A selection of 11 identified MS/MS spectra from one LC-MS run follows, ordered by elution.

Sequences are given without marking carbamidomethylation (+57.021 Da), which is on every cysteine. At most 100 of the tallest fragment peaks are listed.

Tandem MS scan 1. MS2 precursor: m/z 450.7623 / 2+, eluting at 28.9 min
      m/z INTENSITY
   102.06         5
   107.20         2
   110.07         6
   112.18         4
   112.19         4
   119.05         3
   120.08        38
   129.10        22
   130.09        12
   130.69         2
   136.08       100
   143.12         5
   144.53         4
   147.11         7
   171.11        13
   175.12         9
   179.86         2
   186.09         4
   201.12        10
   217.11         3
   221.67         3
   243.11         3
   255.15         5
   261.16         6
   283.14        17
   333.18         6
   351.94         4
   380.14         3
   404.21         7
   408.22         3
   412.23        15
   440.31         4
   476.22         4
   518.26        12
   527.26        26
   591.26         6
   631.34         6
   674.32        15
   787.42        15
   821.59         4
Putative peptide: IGVLNAGEK (99%)
Formula: C39H69N11O13 | Calculated monoisotopic mass: 899.5076 Da | Intensity explained: 26% | Observed mass: 899.510 Da
Ions assigned: 129.10 y1-H2O | 787.42 y8 | 171.11 b2 | 130.09 y1-NH3 | 518.26 y5 | 404.21 y4 | 147.11 y1 | 333.18 y3 | 631.34 y6 | 102.06 imm E | 143.12 a2

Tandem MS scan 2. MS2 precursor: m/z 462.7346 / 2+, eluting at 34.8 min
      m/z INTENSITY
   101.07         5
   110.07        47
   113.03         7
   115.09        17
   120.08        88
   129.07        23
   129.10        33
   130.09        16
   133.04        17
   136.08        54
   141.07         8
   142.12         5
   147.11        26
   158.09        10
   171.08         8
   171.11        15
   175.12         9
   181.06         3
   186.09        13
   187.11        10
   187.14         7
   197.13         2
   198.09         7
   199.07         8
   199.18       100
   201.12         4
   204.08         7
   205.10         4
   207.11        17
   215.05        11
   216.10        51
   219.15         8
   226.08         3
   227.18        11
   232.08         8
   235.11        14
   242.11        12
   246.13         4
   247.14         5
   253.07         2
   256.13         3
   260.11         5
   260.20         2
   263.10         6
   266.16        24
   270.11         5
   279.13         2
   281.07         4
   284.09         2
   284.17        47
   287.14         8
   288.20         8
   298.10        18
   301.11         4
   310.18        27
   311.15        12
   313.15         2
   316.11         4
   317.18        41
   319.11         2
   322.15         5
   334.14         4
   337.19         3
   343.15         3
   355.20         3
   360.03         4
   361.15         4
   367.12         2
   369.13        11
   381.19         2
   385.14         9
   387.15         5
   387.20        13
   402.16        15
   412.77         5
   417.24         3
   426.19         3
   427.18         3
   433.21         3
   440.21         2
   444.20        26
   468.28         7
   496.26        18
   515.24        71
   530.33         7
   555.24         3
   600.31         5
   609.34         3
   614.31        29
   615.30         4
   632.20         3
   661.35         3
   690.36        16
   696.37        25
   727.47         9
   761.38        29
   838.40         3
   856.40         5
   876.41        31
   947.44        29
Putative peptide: AYCIEIR (90%)
Formula: C40H65N11O12S | Calculated monoisotopic mass: 923.4535 Da | Intensity explained: 12% | Observed mass: 923.455 Da
Ions assigned: 136.08 imm Y | 207.11 a2 | 133.04 imm C(cam) | 690.36 y5 | 235.11 b2 | 158.09 y1-NH3 | 175.12 y1 | 288.20 y2 | 530.33 y4 | 417.24 y3

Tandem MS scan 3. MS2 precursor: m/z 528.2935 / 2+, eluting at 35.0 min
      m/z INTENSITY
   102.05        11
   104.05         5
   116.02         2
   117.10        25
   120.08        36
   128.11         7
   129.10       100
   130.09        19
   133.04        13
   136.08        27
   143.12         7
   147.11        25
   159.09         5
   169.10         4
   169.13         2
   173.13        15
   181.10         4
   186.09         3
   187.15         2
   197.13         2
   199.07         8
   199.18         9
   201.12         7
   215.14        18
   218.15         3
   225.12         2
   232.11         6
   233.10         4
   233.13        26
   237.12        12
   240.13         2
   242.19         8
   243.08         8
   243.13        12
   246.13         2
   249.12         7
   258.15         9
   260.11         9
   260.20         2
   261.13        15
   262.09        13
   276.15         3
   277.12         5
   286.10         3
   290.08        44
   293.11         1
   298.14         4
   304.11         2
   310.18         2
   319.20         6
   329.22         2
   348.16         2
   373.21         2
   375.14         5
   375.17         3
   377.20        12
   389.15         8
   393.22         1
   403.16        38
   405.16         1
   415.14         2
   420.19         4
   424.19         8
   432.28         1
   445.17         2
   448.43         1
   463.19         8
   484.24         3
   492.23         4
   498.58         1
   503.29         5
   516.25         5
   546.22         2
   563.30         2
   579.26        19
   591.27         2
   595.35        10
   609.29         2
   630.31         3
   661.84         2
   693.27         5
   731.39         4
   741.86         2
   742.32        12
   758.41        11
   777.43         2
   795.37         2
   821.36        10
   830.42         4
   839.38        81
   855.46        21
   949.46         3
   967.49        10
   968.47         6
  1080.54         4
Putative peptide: VTPYYLTAK (99%)
Formula: C51H78N10O14 | Calculated monoisotopic mass: 1054.5699 Da | Intensity explained: 27% | Observed mass: 1054.572 Da
Ions assigned: 129.10 y1-H2O | 136.08 imm Y | 147.11 y1 | 855.46 y7 | 130.09 y1-NH3 | 173.13 a2 | 758.41 y6 | 595.35 y5 | 201.12 b2 | 319.20 y3 | 218.15 y2 | 432.28 y4
Likely co-fragmented peptide: VCELLKPYSDTEK, charge 3, m/z 527.93; its peaks: 260.11 b2 | 276.15 y2 | 377.20 y3 | 389.15 b3 | 492.23 y4 | 579.26 y5 | 742.32 y6 | 839.38 y7

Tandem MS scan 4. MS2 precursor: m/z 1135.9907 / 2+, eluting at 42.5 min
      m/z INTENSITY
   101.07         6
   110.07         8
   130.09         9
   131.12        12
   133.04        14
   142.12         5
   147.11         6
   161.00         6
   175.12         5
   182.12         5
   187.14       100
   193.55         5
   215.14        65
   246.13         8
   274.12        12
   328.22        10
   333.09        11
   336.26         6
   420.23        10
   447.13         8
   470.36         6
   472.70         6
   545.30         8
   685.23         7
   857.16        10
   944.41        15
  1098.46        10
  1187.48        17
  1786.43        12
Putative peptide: TIICGDNYFNEHEEECIK (90%)
Formula: C96H143N25O35S2 | Calculated monoisotopic mass: 2269.9620 Da | Intensity explained: 69% | Observed mass: 2269.967 Da
Ions assigned: 187.14 a2 | 215.14 b2 | 944.41 y7 | 133.04 imm C(cam) | 274.12 IC internal | 333.09 CGD internal | 328.22 b3 | 420.23 y3 | 130.09 y1-NH3 | 447.13 CGDN internal | 246.13 IC-CO internal | 110.07 imm H | 147.11 y1

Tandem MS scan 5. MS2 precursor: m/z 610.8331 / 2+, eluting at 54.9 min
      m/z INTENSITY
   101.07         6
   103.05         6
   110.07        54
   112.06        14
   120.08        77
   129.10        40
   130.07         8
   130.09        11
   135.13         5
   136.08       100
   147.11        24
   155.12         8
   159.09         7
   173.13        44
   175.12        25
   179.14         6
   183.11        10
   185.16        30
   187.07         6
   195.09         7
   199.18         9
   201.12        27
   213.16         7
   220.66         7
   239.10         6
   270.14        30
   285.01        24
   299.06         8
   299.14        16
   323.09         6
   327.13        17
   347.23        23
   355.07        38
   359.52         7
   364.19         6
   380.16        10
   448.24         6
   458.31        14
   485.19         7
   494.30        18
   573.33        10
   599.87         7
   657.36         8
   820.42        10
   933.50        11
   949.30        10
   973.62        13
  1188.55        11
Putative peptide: LSSLYYFSLK (99%)
Formula: C60H89N11O16 | Calculated monoisotopic mass: 1219.6489 Da | Intensity explained: 55% | Observed mass: 1219.652 Da
Ions assigned: 136.08 imm Y | 120.08 imm F | 173.13 a2 | 129.10 y1-H2O | 270.14 b3-H2O | 201.12 b2 | 147.11 y1 | 347.23 y3 | 494.30 y4 | 327.13 YY internal | 299.14 YY-CO internal | 130.09 y1-NH3 | 933.50 y7 | 820.42 y6 | 183.11 b2-H2O | 657.36 y5

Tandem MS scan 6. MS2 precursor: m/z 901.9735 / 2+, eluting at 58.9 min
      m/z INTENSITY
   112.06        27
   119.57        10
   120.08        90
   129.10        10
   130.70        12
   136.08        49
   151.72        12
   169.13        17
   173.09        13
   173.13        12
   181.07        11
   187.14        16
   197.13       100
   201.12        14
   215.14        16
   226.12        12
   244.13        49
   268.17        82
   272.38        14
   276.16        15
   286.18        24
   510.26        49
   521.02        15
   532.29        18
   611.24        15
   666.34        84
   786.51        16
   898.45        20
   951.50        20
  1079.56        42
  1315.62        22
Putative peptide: ITAAFGYGAATIGVSFEK (90%)
Formula: C84H127N19O25 | Calculated monoisotopic mass: 1801.9251 Da | Intensity explained: 74% | Observed mass: 1801.932 Da
Ions assigned: 197.13 b2-H2O | 120.08 imm F | 666.34 y6 | 268.17 b3-H2O | 136.08 imm Y | 510.26 y4 | 244.13 TAA internal | 1079.56 y11 | 286.18 b3 | 951.50 y9 | 187.14 a2 | 215.14 b2 | 276.16 y2 | 173.09 TA internal | 226.12 TAA-H2O internal | 129.10 y1-H2O

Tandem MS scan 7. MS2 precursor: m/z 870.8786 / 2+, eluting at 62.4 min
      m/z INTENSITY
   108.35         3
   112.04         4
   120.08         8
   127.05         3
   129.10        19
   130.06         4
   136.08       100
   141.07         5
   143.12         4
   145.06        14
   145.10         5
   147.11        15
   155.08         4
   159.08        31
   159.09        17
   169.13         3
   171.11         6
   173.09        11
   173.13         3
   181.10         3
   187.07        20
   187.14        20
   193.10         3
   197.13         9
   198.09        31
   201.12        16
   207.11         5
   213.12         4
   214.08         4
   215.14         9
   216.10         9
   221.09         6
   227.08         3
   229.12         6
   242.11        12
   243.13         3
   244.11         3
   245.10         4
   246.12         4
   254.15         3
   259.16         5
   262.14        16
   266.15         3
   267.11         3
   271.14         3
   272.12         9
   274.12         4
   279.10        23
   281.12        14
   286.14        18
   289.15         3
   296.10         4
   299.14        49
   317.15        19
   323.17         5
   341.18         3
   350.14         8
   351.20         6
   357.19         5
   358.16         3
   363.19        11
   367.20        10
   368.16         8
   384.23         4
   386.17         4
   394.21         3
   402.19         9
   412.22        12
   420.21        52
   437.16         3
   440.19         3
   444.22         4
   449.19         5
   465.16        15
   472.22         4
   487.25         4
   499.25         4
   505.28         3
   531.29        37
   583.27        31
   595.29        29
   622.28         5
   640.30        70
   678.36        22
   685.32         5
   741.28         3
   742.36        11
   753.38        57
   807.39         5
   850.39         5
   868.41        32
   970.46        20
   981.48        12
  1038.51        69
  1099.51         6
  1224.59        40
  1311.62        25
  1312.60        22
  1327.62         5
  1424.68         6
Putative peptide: DAYDIEYEFPM(ox)GFK (99%)
Formula: C81H109N15O26S | Calculated monoisotopic mass: 1739.7389 Da | Intensity explained: 25% | Observed mass: 1739.743 Da
Ions assigned: 136.08 imm Y | 531.29 y5-CH4SO | 159.08 a2 | 595.29 y5 | 678.36 y6-CH4SO | 187.07 b2 | 129.10 y1-H2O | 147.11 y1 | 465.16 b4 | 742.36 y6 | 120.08 imm F | 350.14 b3 | 1099.51 y9-CH4SO | 351.20 y3 | 1327.62 y11-CH4SO
Likely co-fragmented peptide: GSATLSWGIDLGYGTDK, charge 2, m/z 870.93; its peaks: 145.06 b2 | 216.10 b3 | 262.14 y2 | 317.15 b4 | 363.19 y3 | 420.21 y4 | 583.27 y5 | 640.30 y6 | 753.38 y7 | 868.41 y8 | 1038.51 y10 | 1224.59 y11 | 1311.62 y12

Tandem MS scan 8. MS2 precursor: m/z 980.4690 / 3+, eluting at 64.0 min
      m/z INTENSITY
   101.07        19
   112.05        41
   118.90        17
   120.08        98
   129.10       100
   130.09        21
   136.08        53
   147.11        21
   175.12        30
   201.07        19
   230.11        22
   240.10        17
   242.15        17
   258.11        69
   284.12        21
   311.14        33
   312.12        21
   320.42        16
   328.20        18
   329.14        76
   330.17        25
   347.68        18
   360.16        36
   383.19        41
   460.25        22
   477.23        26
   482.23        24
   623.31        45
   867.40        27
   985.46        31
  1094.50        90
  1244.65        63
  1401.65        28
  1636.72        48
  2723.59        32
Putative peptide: QEAVAFAESIKEDAQDIAAEAEYNQAK (90%)
Formula: C126H195N33O48 | Calculated monoisotopic mass: 2938.3832 Da | Intensity explained: 69% | Observed mass: 2938.385 Da
Ions assigned: 129.10 y1-H2O | 120.08 imm F | 1094.50 y10 | 329.14 b3 | 258.11 b2 | 136.08 imm Y | 1636.72 y15 | 623.31 y5 | 311.14 b3-H2O | 985.46 b19-H2O++ | 1401.65 b13-NH3 | 330.17 ESI internal | 482.23 b5-NH3 | 230.11 a2 | 460.25 y4 | 130.09 y1-NH3 | 312.12 b3-NH3 | 147.11 y1 | 101.07 a1 | 328.20 y3-H2O | 240.10 b2-H2O

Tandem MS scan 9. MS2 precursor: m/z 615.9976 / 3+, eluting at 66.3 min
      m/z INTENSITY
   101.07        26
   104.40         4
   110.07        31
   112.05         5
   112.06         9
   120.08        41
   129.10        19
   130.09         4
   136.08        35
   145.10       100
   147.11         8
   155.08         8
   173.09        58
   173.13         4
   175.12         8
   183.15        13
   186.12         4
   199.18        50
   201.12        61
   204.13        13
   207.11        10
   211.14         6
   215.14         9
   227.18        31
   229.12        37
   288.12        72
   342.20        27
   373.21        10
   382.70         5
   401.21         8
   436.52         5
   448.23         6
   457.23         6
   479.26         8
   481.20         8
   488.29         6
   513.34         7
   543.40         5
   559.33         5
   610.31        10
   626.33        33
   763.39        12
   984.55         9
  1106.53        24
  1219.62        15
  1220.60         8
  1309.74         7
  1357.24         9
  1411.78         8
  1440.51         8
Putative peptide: TADILLIDDIHFFQGK (99%)
Formula: C86H132N20O25 | Calculated monoisotopic mass: 1844.9672 Da | Intensity explained: 78% | Observed mass: 1844.971 Da
Ions assigned: 145.10 a2 | 288.12 b3 | 201.12 DI-CO internal | 173.09 b2 | 199.18 IL-CO internal | 120.08 imm F | 229.12 DI internal | 626.33 y5 | 227.18 IL internal | 110.07 imm H | 342.20 DIL internal | 101.07 imm Q | 1106.53 y9 | 129.10 y1-H2O | 1219.62 y10 | 204.13 y2 | 763.39 y6 | 610.31 y10++ | 373.21 a4 | 479.26 y4 | 481.20 DDIH internal | 155.08 b2-H2O | 147.11 y1 | 401.21 b4 | 130.09 y1-NH3

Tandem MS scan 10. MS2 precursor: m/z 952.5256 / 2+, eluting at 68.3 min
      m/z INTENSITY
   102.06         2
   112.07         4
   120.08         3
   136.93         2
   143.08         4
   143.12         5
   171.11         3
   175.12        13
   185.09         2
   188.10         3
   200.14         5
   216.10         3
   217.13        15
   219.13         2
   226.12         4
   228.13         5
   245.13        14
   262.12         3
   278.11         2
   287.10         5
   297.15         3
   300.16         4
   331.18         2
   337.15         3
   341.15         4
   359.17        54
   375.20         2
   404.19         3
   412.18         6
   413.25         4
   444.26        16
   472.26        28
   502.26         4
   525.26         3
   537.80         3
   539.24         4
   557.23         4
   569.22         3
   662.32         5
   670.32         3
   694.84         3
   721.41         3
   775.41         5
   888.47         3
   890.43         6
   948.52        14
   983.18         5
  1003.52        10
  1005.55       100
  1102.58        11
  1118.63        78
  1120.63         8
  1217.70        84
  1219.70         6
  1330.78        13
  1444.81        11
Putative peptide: NTPFNIVLGGGLGVNYIR (99%)
Formula: C87H138N24O24 | Calculated monoisotopic mass: 1903.0316 Da | Intensity explained: 76% | Observed mass: 1903.037 Da
Ions assigned: 1005.55 y10 | 1217.70 y12 | 1118.63 y11 | 359.17 PFN internal | 472.26 PFNI internal | 217.13 PF-CO internal | 948.52 y9 | 245.13 PF internal | 1330.78 y13 | 175.12 y1 | 1444.81 y14 | 200.14 NI-CO internal | 143.12 LG-CO internal | 228.13 NI internal | 557.23 b5-NH3 | 262.12 FN internal | 188.10 a2 | 120.08 imm F | 721.41 y6 | 670.32 b6-NH3 | 216.10 b2 | 171.11 LG internal | 278.11 NY internal | 375.20 FNI internal

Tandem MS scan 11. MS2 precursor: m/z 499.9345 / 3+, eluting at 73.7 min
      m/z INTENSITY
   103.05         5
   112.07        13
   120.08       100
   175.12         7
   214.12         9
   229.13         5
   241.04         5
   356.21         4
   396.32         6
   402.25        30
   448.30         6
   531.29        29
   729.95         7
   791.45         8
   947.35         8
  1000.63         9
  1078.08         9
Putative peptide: VNAFFQFLEGVAR (90%)
Formula: C71H104N18O18 | Calculated monoisotopic mass: 1496.7776 Da | Intensity explained: 72% | Observed mass: 1496.782 Da
Ions assigned: 120.08 imm F | 402.25 y4 | 531.29 y5 | 214.12 b2 | 791.45 y7 | 175.12 y1 | 229.13 y2-NH3

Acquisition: Recorded for this sample: organism: Treponema pedis; material: cell pellet. For digestion, trypsin was used. Instrument of acquisition: Q Exactive.